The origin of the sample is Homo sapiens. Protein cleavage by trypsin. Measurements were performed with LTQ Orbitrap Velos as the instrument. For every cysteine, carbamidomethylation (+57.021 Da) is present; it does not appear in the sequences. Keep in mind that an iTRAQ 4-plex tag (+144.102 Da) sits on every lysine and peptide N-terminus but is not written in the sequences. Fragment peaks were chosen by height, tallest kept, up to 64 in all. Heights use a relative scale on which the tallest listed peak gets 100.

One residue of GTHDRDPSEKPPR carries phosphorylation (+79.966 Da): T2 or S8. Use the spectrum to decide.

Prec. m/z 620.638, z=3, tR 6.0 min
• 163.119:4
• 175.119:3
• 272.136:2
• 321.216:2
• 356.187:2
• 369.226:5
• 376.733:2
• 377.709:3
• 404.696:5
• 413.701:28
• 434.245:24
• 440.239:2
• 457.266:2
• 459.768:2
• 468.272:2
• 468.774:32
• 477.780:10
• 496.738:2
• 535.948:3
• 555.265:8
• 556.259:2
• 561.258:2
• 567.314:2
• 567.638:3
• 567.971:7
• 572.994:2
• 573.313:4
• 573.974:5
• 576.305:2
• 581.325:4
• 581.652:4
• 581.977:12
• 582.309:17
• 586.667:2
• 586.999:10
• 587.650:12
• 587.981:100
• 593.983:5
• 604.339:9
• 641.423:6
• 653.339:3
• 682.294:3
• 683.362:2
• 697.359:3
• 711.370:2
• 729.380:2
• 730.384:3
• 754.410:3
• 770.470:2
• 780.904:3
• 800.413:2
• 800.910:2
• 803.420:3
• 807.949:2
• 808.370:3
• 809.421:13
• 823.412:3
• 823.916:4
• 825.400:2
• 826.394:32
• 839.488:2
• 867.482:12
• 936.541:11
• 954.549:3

With the modification on S8 there is a fit to b6^2 at 413.701, b4 at 555.265 and b6 at 826.394; with it on T2 there is not. With the modification at S8, the peptide reads GTHDRDPS[Phospho]EKPPR.

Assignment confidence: near certain, 99%
Fragment matches: 587.98: parent-98^3 | 468.77: y7-98^2 | 826.39: b6 | 413.70: b6^2 | 936.54: y7-98 | 604.34: y9-98^2 | 555.27: b4 | 641.42: y4 | 369.23: y3 | 404.70: b6-18^2 | 730.38: y11-98^2 | 780.90: y12-98^2 | 175.12: y1 | 697.36: b10-98^2 | 272.14: int. DR | 556.26: b4 iso1 | 356.19: b5^2 | 561.26: b9-98^2 | 496.74: b8-98^2 | 321.22: y4^2 | 770.47: y5 | 839.49: y6-98 | 376.73: y5-18^2 | 440.24: b3 | 711.37: b5